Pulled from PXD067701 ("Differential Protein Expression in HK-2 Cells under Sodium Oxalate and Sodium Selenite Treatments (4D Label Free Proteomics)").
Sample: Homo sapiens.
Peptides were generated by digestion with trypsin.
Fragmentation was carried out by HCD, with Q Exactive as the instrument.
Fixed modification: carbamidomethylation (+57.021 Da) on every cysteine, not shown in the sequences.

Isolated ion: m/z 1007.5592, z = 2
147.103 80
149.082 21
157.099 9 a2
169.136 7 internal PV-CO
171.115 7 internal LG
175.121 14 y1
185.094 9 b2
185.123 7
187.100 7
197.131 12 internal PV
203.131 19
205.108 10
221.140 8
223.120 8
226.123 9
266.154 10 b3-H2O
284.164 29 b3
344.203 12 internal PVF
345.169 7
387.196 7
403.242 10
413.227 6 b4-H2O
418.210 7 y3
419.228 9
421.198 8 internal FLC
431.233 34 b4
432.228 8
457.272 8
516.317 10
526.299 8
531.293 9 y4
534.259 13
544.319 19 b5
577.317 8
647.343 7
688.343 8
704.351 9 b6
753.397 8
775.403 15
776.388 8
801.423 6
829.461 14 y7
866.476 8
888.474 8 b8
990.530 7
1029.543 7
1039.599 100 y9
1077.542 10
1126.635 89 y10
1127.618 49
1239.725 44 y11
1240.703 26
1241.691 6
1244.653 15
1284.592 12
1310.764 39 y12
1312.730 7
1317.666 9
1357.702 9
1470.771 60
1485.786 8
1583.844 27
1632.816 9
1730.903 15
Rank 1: SPVFLCALSPLGQLLQDR (99%)
PTMs: only the fixed ones
Monoisotopic mass: 2013.0717 Da
Intensity explained: 46%
Bonds covered: 12 of 17
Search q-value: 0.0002
Protein match: Monocarboxylate transporter 4 (SLC16A3, O15427)
Protein's organism: Homo sapiens
Measured neutral mass: 2013.104 Da
Termini: one end was not made by the enzyme
Residues the ladder does not order: S1-P2, P10-L11, G12-L14, Q16-D17